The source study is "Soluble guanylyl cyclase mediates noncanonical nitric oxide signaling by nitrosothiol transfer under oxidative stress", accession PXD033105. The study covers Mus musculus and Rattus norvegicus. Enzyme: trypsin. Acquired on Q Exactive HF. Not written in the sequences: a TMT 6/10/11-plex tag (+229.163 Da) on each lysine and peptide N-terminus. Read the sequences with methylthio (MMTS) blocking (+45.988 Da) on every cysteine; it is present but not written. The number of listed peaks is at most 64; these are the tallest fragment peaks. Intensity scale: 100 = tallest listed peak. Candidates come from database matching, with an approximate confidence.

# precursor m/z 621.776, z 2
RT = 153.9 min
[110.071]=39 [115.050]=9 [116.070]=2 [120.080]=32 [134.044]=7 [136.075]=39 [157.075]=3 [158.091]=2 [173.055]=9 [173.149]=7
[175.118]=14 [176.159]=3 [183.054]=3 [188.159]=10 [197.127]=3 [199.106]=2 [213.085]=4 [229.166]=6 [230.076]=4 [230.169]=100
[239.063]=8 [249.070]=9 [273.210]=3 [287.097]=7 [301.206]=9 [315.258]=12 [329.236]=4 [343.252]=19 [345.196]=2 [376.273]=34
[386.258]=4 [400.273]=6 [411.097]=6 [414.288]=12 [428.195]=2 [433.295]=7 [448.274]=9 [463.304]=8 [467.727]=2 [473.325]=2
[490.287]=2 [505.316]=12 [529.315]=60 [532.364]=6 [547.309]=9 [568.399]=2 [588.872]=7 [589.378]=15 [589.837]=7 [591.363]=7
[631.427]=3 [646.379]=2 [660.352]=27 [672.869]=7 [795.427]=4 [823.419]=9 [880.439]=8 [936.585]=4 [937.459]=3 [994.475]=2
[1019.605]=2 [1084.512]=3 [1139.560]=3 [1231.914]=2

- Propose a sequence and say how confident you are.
  LADMYGGGDD, almost certain, 99%

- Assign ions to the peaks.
  134.044: y1, 249.070: y2, 343.252: b1, 414.288: b2, 529.315: b3, 660.352: b4, 823.419: b5, 880.439: b6, 937.459: b7, 994.475: b8, 315.258: a1, 795.427: a5, 230.076: int. GGD, 287.097: int. GGGD, 136.075: Y immonium, 230.169: whole tag

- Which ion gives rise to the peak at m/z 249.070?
  m/z 249.070 is assigned as y2, that is, the last 2 residues (DD), charge 1+.

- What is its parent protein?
  Cadherin-2 (Cdh2, P15116, Mus musculus), residues 897 to 906 (shared; other genes: 1).

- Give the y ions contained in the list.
  y1 and y2.